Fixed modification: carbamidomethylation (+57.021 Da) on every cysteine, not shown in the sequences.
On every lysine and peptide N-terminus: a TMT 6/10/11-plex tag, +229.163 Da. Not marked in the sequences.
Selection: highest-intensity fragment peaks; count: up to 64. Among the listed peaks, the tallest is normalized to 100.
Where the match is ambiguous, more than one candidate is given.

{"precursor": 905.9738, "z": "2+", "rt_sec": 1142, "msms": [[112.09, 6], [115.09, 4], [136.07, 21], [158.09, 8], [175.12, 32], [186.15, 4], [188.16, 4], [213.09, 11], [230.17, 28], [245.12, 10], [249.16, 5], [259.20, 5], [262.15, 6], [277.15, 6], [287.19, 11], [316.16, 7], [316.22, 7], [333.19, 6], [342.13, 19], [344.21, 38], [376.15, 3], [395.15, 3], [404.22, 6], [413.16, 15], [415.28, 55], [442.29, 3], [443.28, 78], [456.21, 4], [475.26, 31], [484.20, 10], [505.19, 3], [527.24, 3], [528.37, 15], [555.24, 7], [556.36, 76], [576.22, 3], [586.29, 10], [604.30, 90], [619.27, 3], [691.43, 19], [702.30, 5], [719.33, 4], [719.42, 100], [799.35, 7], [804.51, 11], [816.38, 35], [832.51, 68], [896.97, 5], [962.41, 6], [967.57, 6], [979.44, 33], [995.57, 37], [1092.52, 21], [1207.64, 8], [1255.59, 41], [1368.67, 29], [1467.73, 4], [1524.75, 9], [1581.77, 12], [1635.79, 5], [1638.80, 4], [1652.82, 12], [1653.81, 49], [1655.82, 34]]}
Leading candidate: GGVIYIYPDEAAASR (almost certain, 99%)
Calculated mass: 1809.9464 Da | Mass error: -7.4 ppm | Observed mass: 1809.933 Da | Stretches of unproven order: none
Annotated peaks: [(175.12, "y1"), (262.15, "y2"), (333.19, "y3"), (404.22, "y4"), (475.26, "y5"), (604.30, "y6"), (719.33, "y7"), (816.38, "y8"), (979.44, "y9"), (1092.52, "y10"), (1255.59, "y11"), (1368.67, "y12"), (1467.73, "y13"), (1524.75, "y14"), (287.19, "b1"), (344.21, "b2"), (443.28, "b3"), (556.36, "b4"), (719.42, "b5"), (832.51, "b6"), (995.57, "b7"), (1207.64, "b9"), (158.09, "y1-NH3"), (245.12, "y2-NH3"), (316.16, "y3-NH3"), (586.29, "y6-H2O"), (702.30, "y7-NH3"), (799.35, "y8-NH3"), (962.41, "y9-NH3"), (259.20, "a1"), (316.22, "a2"), (415.28, "a3"), (528.37, "a4"), (691.43, "a5"), (804.51, "a6"), (967.57, "a7"), (896.97, "p-H2O²⁺"), (213.09, "internal-PD"), (249.16, "internal-IY-CO"), (277.15, "internal-IY"), (342.13, "internal-PDE"), (376.15, "internal-YPD"), (413.16, "internal-PDEA"), (484.20, "internal-PDEAA"), (505.19, "internal-YPDE"), (555.24, "internal-PDEAAA"), (112.09, "R-NH3 immonium"), (136.07, "Y immonium"), (230.17, "whole tag")]

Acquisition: They suggest casein labelled with tandem mass tags (TMT) and measured in four runs, possibly as a method or standard test. Protease: trypsin. Which fragmentation method? HCD.